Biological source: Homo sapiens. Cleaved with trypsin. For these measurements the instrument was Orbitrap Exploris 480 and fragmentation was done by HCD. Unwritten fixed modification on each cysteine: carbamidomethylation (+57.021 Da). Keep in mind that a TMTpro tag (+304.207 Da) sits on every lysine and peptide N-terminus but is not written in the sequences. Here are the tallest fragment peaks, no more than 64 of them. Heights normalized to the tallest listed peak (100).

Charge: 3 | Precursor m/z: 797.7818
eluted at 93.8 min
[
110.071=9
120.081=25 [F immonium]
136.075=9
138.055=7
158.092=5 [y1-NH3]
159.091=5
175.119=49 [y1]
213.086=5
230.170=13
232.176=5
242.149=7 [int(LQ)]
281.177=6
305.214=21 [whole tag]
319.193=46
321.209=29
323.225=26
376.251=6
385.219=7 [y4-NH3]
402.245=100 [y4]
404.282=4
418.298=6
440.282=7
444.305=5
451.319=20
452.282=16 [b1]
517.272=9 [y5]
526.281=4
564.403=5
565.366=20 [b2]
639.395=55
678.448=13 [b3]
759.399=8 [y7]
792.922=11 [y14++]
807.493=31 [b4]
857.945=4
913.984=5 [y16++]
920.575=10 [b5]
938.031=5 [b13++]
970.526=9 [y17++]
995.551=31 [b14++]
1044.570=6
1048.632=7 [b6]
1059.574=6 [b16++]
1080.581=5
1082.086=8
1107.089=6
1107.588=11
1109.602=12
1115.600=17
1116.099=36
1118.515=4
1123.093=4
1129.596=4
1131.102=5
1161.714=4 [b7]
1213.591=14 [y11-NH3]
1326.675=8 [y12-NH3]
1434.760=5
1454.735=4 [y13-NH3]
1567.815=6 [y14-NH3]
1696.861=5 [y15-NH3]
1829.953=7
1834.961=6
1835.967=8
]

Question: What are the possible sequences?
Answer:
1) FLLELQISNNRLEDAGVR 99%

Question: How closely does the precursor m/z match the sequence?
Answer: Calculated m/z: 797.7820; error: -0.3 ppm.